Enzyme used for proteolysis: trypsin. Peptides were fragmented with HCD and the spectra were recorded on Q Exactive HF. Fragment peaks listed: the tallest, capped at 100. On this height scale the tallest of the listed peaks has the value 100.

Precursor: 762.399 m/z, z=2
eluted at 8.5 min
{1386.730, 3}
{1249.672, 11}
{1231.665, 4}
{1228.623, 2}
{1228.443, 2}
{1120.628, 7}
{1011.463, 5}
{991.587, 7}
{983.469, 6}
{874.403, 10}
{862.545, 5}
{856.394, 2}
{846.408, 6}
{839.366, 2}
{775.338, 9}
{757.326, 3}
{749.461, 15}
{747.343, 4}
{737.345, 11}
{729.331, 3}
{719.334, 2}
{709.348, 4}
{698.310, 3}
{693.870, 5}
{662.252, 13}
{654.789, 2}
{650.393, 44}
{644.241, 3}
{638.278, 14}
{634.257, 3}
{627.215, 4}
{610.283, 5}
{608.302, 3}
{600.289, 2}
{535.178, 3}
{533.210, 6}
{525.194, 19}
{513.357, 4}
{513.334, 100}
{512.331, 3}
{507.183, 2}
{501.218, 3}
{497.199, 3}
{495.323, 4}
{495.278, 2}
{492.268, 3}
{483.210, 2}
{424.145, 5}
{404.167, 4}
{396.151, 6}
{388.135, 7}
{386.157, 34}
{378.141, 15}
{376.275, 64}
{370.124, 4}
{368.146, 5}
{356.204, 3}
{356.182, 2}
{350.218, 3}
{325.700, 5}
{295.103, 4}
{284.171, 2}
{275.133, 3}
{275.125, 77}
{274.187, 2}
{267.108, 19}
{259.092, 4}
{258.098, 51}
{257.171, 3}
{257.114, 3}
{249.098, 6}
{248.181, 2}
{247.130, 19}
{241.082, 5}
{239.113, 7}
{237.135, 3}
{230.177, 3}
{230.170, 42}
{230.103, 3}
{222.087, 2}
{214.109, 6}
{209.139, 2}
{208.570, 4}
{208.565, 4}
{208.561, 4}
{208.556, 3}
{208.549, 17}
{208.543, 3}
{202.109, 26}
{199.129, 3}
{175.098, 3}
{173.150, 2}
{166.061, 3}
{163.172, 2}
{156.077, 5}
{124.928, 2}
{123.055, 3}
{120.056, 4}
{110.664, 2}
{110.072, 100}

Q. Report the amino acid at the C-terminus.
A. Lysine, written K.

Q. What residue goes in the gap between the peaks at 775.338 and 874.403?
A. For a gap of 99.065, the match is valine (V), with residue mass 99.068.

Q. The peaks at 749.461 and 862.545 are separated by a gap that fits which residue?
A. Here the gap is 113.084, a match for leucine or isoleucine (L/I) with its residue mass of 113.084.

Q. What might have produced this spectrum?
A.
1) HHEEEIVHHK[TMT6plex] (99%)

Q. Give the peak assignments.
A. imm. H 110.072; internal-VH-CO 209.139; whole tag 230.170; internal-VH 237.135; internal-HE-CO 239.113; internal-EE-H2O 241.082; a2 247.130; internal-HE-H2O 249.098; b2-H2O 257.114; internal-EE 259.092; internal-HE 267.108; b2 275.125; internal-IVH 350.218; internal-EEE-H2O 370.124; y1 376.275; internal-HEE-H2O 378.141; b3-H2O 386.157; internal-EEE 388.135; internal-HEE 396.151; b3 404.167; y2-H2O 495.323; internal-EEEI 501.218; y2 513.334; internal-HEEE 525.194; b4 533.210; a5 634.257; b5-H2O 644.241; y3 650.393; b5 662.252; y9^2 693.870; a6 747.343; y4 749.461; b6-H2O 757.326; b6 775.338; a7 846.408; b7-H2O 856.394; y5 862.545; b7 874.403; a8 983.469; y6 991.587; b8 1011.463; y7 1120.628; y8-H2O 1231.665; y8 1249.672; y9 1386.730